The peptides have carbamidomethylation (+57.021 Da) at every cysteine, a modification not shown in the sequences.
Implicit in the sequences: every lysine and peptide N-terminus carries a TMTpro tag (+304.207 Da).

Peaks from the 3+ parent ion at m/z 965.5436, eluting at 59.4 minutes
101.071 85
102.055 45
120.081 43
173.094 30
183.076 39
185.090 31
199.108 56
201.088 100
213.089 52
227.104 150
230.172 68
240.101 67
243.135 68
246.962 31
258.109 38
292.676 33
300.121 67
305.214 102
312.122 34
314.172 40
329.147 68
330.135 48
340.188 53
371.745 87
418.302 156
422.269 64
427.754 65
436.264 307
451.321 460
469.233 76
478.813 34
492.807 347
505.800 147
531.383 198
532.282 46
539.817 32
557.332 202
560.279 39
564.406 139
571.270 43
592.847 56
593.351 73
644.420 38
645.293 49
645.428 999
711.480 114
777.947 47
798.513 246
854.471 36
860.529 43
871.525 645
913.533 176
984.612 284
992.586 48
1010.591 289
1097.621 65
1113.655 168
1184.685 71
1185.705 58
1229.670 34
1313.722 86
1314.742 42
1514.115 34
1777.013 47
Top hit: LLNPEIEAEQILMSPNSFIK - good
PTMs: only the fixed ones | Mass error: -1.1 ppm | Share of listed intensity explained: 62% | Backbone bonds with an ion: 12 of 19 | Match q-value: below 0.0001 | Stretches of unproven order: P4-E5, Q10-N16
What each peak is:
immonium Q	101.07
immonium E	102.06
immonium F	120.08
internal-EA-CO	173.09
internal-EA-H2O	183.08
internal-PE-CO	199.11
internal-EA	201.09
internal-PE	227.10
internal-EQ-H2O	240.10
internal-EI	243.14
internal-EQ	258.11
tag ion	305.21
internal-IEA	314.17
internal-AEQ	329.15
internal-PEI	340.19
b_1	418.30
y_1	451.32
internal-PEIE	469.23
b_2	531.38
y_7-H2O++	539.82
y_2	564.41
b_3	645.43
y_3	711.48
y_4	798.51
b_5	871.53
b_6	984.61
y_6-NH3	992.59
b_7	1113.66
b_8	1184.69
b_9	1313.72

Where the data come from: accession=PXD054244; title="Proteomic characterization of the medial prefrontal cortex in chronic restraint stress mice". Organism: Mus musculus. Conditions of this sample: material: medial prefrontal cortex. Enzymatic digestion was performed using trypsin. Measurements were performed with Orbitrap Fusion Lumos as the instrument.